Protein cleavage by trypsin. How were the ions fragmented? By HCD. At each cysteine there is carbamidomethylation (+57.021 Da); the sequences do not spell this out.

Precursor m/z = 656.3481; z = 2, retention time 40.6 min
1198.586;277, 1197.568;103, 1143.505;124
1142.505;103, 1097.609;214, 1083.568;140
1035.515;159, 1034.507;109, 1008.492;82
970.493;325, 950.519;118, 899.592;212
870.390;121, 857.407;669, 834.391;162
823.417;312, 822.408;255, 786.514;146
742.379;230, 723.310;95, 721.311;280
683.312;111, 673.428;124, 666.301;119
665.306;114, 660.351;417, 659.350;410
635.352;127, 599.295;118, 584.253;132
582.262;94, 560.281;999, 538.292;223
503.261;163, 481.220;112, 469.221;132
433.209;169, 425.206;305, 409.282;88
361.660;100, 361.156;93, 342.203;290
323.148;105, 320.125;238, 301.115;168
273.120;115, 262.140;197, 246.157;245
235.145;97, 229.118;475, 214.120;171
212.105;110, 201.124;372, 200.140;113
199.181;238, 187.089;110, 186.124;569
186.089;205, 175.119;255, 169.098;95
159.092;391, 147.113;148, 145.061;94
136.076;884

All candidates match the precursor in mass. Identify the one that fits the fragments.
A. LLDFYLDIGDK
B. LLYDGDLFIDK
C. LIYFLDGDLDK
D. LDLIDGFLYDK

D, i.e. LDLIDGFLYDK. The b and y ion matches total 7 for A, 3 for B, 3 for C and 11 for D.

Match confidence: 99%
Peak identities:
mz,ion
147.113,y1
262.140,y2
425.206,y3
538.292,y4
742.379,y6
857.407,y7
970.493,y8
1083.568,y9
1198.586,y10
229.118,b2
342.203,b3
201.124,a2
320.125,DGF internal
433.209,IDGF internal
136.076,imm(Y)
Probably co-isolated: NAHSATTWSGQYVGGAEAR/3 at m/z 654.98, with y1 175.119, b2 186.089, y2 246.157, b3 323.148, b5 481.220, y5 503.261, y6 560.281, b6 582.262, y7 659.350, b7 683.312, y8 822.408